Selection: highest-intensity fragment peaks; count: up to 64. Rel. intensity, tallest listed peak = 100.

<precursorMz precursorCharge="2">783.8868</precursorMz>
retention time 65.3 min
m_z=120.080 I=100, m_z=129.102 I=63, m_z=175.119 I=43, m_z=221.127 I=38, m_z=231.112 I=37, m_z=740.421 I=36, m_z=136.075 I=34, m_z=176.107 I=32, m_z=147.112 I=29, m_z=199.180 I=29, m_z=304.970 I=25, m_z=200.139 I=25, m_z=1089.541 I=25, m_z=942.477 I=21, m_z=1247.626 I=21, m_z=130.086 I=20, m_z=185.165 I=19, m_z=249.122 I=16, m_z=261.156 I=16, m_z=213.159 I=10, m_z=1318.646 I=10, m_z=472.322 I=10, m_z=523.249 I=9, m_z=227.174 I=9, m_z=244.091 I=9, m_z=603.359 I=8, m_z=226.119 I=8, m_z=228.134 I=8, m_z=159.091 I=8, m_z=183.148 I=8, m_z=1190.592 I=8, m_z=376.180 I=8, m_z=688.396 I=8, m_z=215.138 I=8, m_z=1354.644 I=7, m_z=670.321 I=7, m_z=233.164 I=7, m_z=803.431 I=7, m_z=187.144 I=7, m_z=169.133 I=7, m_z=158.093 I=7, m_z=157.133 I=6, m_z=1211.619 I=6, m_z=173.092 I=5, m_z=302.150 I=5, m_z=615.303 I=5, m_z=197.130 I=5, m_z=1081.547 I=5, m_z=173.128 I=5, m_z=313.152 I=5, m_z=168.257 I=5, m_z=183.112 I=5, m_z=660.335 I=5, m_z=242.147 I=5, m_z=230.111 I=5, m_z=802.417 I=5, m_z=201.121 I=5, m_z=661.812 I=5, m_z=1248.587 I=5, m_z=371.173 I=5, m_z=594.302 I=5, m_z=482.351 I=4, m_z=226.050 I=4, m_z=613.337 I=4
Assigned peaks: 175.119 -> y1 | 472.322 -> y4 | 603.359 -> y5 | 740.421 -> y6 | 942.477 -> y8 | 1089.541 -> y9 | 1190.592 -> y10 | 1247.626 -> y11 | 1318.646 -> y12 | 249.122 -> b2 | 158.093 -> y1-NH3 | 615.303 -> y11-H2O^2+ | 231.112 -> b2-H2O | 302.150 -> b3-H2O | 221.127 -> a2 | 173.092 -> int. TA | 199.180 -> int. LL-CO | 227.174 -> int. LL | 230.111 -> int. TAG | 120.080 -> immonium F
Rank 1: FTAGTFSDHMALLR (prob. 0.99)
Modifications: none
Formula: C70H107N19O20S
Error: -4.5 ppm
From protein: 3'-5' RNA helicase YTHDC2 (Ythdc2, B2RR83)
Position in protein: 904-917
Taxon: Mus musculus
Neutral mass: 1565.759 Da
Stretches of unproven order: F1-T2, S7-D8, A11-L13

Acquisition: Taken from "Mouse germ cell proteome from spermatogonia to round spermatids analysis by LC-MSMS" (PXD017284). The sample derives from Mus musculus. Proteomic profiling of mouse male germ cells isolated at nine sub-stages of spermatogenesis, from spermatogonia through meiosis to round spermatids. Each sample's peptides were split into five high-pH fractions and each fraction was analysed three times. Sample details: material: male germ cells; fraction: fraction 4. Cleaved with trypsin. Instrument = Q Exactive HF; fragmentation = HCD.